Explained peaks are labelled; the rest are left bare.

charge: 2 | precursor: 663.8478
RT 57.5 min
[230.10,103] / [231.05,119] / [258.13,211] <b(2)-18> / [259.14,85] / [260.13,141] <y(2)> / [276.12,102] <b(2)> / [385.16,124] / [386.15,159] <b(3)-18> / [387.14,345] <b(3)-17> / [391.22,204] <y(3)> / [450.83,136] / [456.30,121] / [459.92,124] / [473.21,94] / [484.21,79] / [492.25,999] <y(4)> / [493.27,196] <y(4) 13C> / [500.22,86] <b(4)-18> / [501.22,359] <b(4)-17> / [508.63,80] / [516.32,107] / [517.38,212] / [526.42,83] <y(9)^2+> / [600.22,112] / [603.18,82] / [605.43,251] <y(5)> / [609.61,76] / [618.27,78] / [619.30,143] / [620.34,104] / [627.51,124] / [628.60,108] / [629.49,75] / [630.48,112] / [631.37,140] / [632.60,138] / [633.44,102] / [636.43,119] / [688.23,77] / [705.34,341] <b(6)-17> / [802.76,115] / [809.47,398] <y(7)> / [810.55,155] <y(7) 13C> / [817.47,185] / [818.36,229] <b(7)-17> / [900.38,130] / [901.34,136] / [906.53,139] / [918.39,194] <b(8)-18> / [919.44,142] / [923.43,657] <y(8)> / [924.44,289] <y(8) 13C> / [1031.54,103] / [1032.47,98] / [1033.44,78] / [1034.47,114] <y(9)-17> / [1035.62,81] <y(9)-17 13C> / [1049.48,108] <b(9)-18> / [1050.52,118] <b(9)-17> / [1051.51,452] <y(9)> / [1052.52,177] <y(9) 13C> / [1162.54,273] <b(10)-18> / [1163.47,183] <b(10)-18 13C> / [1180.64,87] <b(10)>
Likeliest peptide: QFQNFGITMLK
Estimated probability: 0.99
Runners-up: none close
Chemical formula: C61H95N15O16S
Backbone bonds with an ion: 8 of 10
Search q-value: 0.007
Precursor neutral mass: 1325.681 Da
Residues whose order the peaks leave open: Q1-F2, F5-G6

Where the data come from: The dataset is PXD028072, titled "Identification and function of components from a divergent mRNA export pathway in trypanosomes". The sample was sourced from Trypanosoma cruzi Dm28c. Recorded for this sample: strain: Dm28c; genotype: wild type. The digestion used trypsin. Data were collected on LTQ Orbitrap XL ETD. Fragment tolerance: 0.5 m/z.